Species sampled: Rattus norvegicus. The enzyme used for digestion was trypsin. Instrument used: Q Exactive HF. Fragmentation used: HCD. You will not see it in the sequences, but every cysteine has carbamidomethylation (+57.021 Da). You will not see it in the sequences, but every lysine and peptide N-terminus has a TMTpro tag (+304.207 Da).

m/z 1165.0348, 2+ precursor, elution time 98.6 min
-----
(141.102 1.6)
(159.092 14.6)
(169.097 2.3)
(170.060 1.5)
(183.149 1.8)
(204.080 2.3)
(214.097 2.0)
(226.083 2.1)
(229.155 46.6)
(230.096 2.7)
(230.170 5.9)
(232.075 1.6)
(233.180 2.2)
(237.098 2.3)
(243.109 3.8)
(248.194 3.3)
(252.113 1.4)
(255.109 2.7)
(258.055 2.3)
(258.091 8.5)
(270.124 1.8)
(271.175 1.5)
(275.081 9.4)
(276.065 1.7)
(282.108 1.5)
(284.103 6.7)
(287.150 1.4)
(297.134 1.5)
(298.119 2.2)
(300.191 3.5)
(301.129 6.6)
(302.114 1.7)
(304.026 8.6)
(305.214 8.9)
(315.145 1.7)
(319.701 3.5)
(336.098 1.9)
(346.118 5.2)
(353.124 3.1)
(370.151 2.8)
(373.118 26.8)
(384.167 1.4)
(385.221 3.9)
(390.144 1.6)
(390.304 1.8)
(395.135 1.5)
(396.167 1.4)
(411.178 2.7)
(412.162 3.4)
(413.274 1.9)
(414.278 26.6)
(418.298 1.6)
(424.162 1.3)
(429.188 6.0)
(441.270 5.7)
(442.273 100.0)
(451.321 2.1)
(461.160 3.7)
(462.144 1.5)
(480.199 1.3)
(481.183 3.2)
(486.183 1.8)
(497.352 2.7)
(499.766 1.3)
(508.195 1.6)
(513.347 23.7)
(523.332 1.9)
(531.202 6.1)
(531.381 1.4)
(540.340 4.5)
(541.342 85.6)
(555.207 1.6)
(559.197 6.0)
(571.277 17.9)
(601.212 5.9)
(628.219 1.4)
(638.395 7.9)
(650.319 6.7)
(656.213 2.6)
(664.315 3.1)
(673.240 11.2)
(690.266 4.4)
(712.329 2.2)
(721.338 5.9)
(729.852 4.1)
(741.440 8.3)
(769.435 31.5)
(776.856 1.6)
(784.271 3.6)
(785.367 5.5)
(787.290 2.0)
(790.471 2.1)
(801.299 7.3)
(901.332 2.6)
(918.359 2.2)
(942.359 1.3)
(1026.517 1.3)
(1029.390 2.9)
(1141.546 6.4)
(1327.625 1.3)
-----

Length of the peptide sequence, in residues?
It contains 16 residues.

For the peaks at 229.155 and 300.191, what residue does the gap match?
Taking the difference yields 71.036, in agreement with alanine (A), residue mass 71.037.

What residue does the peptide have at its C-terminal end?
The residue is leucine or isoleucine (L/I).

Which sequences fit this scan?
HVPMPCDWNQWNCAPL 0.99

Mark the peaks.
442.273 b1+ | 541.342 b2+ | 229.155 y2+ | 769.435 b4+ | 373.118 internal-PCD | 414.278 a1+ | 513.347 a2+ | 159.092 immonium W | 673.240 internal-PCDWN | 275.081 internal-NC | 305.214 tag ion | 258.091 internal-PC | 741.440 a4+ | 638.395 b3+ | 801.299 internal-PCDWNQ | 301.129 internal-WN | 1141.546 b7+ | 429.188 internal-WNQ | 559.197 internal-PCDW | 721.338 b9++ | 601.212 internal-PMPCD | 785.367 b10++ | 346.118 internal-NCA | 243.109 internal-NQ | 461.160 internal-WNC | 300.191 y3+ | 664.315 b8++ | 230.096 internal-PC-CO | 169.097 internal-AP | 204.080 internal-CA-CO | 712.329 b9-H2O++ | 787.290 internal-PMPCDW | 523.332 b2-H2O+ | 486.183 internal-PMPC | 302.114 internal-DW | 276.065 internal-CD | 315.145 internal-QW | 776.856 b10-NH3++ | 141.102 internal-AP-CO | 232.075 internal-CA | 462.144 internal-CDW | 287.150 internal-QW-CO | 1327.625 b8+ | 1026.517 b6+

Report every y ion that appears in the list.
y2 and y3.